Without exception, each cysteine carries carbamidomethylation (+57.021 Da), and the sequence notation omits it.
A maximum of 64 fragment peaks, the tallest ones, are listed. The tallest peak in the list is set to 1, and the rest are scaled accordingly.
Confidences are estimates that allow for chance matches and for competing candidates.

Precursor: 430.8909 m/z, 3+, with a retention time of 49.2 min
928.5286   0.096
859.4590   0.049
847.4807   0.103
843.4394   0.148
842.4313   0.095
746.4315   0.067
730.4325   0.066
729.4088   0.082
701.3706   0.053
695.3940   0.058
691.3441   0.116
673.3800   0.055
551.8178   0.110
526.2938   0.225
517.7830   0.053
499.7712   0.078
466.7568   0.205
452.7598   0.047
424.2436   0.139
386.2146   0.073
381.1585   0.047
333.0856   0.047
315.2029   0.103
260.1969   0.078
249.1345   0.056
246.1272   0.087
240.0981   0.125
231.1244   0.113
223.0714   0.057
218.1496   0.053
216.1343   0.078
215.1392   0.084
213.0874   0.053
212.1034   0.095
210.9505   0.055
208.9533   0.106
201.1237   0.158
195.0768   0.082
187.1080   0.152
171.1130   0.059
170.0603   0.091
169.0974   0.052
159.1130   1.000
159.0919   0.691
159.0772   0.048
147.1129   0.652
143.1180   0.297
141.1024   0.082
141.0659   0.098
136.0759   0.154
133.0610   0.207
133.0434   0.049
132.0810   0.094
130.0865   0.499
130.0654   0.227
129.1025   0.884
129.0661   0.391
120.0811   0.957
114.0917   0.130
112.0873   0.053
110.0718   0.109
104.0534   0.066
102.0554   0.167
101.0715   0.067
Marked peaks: {"immonium F": 120.08, "y1-H2O": 129.10, "immonium W": 159.09, "y1": 147.11, "y1-NH3": 130.09, "a1": 102.06, "y2-NH3": 201.12, "y7++": 424.24, "b2-H2O": 240.10, "y3": 315.20, "y7": 847.48, "y6-NH3": 729.41, "internal-TQR": 386.21, "immonium Q": 101.07, "y6": 746.43, "y2": 218.15, "immonium R-NH3": 112.09}
Likeliest peptide: EQWTQRFPAK, 0.99
Error: -0.6 ppm
Bond coverage: 5 of 9
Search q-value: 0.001
Species: Mus musculus
Measured neutral mass: 1289.651 Da

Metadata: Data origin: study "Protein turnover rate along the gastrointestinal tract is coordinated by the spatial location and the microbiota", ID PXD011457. organism=Mus musculus. Conditions of this sample: fraction: SAX fraction pH 11. Cleaved with trypsin. These are HCD spectra.